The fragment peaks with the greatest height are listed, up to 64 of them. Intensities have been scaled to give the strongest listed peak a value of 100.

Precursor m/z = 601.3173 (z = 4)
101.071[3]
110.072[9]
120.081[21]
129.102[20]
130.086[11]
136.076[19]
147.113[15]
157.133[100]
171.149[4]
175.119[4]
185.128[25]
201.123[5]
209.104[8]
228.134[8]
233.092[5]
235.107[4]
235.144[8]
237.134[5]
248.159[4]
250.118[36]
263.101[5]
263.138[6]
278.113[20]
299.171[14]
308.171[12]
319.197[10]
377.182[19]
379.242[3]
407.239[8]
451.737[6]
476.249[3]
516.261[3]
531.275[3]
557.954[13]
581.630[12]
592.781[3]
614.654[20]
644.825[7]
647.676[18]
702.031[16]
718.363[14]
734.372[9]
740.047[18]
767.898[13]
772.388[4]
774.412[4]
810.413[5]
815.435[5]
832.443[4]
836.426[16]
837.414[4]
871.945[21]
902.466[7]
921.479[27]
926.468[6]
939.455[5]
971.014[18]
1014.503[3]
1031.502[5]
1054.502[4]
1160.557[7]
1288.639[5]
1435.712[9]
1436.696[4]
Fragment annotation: 147.113 = y(1) +K | 248.159 = y(2) +T | 319.197 = y(3) +A | 531.275 = y(5) +PD | 815.435 = y(8) +GAR | 902.466 = y(9) +S | 451.737 = y(9)²⁺ | 1031.502 = y(10) +E | 516.261 = y(10)²⁺ | 1160.557 = y(11) +E | 1288.639 = y(12) +K | 644.825 = y(12)²⁺ | 1435.712 = y(13) +F | 718.363 = y(13)²⁺ | 767.898 = y(14)²⁺ +V | 836.426 = y(15)²⁺ +H | 557.954 = y(15)³⁺ | 871.945 = y(16)²⁺ +A | 581.630 = y(16)³⁺ | 921.479 = y(17)²⁺ +V | 614.654 = y(17)³⁺ | 971.014 = y(18)²⁺ +V | 647.676 = y(18)³⁺ | 702.031 = y(19)³⁺ +Y | 740.047 = y(20)³⁺ +N | 185.128 = b(2) +AI | 299.171 = b(3) +N | 129.102 = y(1)-H2O | 130.086 = y(1)-NH3 | 209.104 = y(4)-NH3²⁺ | 157.133 = a(2) | 228.134 = internal-IN | 235.144 = internal-YV-CO | 237.134 = internal-HV | 250.118 = internal-NY-CO | 263.138 = internal-YV | 278.113 = internal-NY | 308.171 = internal-VAH | 377.182 = internal-NYV | 407.239 = internal-VVAH | 476.249 = internal-NYVV | 110.072 = immonium H | 120.081 = immonium F | 136.076 = immonium Y
Top candidate: AINYVVAHVFKEESGARPDATK, confident
Mods: none | Error: +0.5 ppm | Intensity explained: 88% | Backbone bonds with an ion: 17 of 21 | Protein match: Integrin alpha-L (Itgal, P24063) | Protein positions: 234-255 | Measured neutral mass: 2401.240 Da

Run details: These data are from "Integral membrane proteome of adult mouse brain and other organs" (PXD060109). The sample was taken from Mus musculus. Proteolysis was carried out with trypsin.